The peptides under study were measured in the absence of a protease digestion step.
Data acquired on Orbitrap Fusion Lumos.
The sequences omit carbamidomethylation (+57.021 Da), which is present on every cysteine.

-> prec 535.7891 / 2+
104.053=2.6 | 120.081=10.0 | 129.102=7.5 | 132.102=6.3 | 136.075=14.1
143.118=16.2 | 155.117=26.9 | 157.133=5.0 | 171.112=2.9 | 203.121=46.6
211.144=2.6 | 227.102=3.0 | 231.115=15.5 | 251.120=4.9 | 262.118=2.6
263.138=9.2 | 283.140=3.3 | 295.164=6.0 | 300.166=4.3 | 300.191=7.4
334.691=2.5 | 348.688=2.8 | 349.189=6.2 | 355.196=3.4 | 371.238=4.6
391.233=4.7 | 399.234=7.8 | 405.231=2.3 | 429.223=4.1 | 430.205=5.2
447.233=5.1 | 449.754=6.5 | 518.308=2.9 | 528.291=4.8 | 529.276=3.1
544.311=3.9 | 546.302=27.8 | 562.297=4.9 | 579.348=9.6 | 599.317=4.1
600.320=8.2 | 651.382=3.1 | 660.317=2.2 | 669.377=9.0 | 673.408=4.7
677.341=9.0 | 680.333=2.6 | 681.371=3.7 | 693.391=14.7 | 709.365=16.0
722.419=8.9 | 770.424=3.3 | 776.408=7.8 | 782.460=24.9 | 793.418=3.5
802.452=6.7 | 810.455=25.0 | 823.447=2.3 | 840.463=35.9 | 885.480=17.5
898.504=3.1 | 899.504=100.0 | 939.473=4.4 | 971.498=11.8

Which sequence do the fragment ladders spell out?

Precursor: m/z 535.7891; charge: 2+; neutral mass: 1069.564 Da.

y ladder (C-terminus first), start = water + proton (19.018):
y1 132.102: +113.084 = L/I
y2 295.164: +163.062 = Y
y 579.348: +284.184 = a gap that may be K + R (this step gives no order)
y 693.391: +114.043 = N
y 840.463: +147.072 = F
y 971.498: +131.035 = M
MH+ minus the last y ion: 99.07 = V

Here is the b series, read from the N-terminus and starting from a proton (1.007):
b2 231.115: +230.108 = a gap that may be E + T, or M + V (this step gives no order)
b 677.341: +446.226 = a gap, not read here
b 776.408: +99.067 = V
b 939.473: +163.065 = Y
(MH+ - H2O) less the final b ion: 113.09 = L/I

The complement of y 579.348 lies 185.11 from b 677.341: a gap that may be G + K (this step gives no order)

Putting the steps together: VMFN<gap 185.11>VYL. This is not a full sequence. Each L may be isoleucine.

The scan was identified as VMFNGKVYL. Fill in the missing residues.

185.11 = GK (calculated 185.116)
The peptide's calculated mass is 1069.563 Da.

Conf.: high, 99%
Fragment matches:
  203.121 a2
  840.463 y7
  231.115 b2
  693.391 y6
  136.075 imm. Y
  971.498 y8
  120.081 imm. F
  579.348 y5
  677.341 b6
  776.408 b7
  399.234 int. NGKV
  132.102 y1
  295.164 y2
  447.233 int. FNGK
  391.233 int. KVY
  939.473 b8
  300.166 int. NGK
  104.053 imm. M
  660.317 b6-17